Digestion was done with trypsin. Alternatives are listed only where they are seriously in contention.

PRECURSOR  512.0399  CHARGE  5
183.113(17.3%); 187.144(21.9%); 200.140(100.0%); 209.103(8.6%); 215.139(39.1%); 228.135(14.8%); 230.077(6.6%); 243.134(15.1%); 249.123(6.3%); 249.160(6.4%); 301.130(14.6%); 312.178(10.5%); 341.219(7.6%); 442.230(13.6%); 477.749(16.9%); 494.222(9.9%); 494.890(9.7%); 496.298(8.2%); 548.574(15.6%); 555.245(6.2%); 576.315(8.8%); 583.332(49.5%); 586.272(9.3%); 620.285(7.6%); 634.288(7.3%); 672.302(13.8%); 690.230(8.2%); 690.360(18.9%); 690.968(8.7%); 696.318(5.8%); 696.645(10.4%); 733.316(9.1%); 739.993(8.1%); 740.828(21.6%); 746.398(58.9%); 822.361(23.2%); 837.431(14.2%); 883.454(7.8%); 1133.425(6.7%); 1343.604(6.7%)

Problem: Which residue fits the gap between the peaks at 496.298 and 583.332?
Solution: Here the gap is 87.034, a match for serine (S) with its residue mass of 87.032.

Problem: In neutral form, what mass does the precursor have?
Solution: It comes to 2555.163 Da, via (m/z − 1.00728) × 5.

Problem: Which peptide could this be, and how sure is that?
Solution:
- NILENDTIYHC[Carbamidomethyl]NDAHYSALHR, 0.99

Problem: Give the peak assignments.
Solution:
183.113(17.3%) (?); 187.144(21.9%) (TI-28 internal); 200.140(100.0%) (a2); 209.103(8.6%) (AH internal); 215.139(39.1%) (TI internal); 228.135(14.8%) (b2); 230.077(6.6%) (ND internal); 243.134(15.1%) (LE internal); 249.123(6.3%) (?); 249.160(6.4%) (?); 301.130(14.6%) (YH internal); 312.178(10.5%) (y2); 341.219(7.6%) (b3); 442.230(13.6%) (y7^2+); 477.749(16.9%) (y8^2+); 494.222(9.9%) (y12^3+); 494.890(9.7%) (?); 496.298(8.2%) (y4); 548.574(15.6%) (y13^3+); 555.245(6.2%) (?); 576.315(8.8%) (?); 583.332(49.5%) (y5); 586.272(9.3%) (y14^3+); 620.285(7.6%) (?); 634.288(7.3%) (?); 672.302(13.8%) (y11^2+); 690.230(8.2%) (?); 690.360(18.9%) (?); 690.968(8.7%) (?); 696.318(5.8%) (y17^3+); 696.645(10.4%) (?); 733.316(9.1%) (?); 739.993(8.1%) (?); 740.828(21.6%) (y12^2+); 746.398(58.9%) (y6); 822.361(23.2%) (y13^2+); 837.431(14.2%) (?); 883.454(7.8%) (y7); 1133.425(6.7%) (?); 1343.604(6.7%) (y11)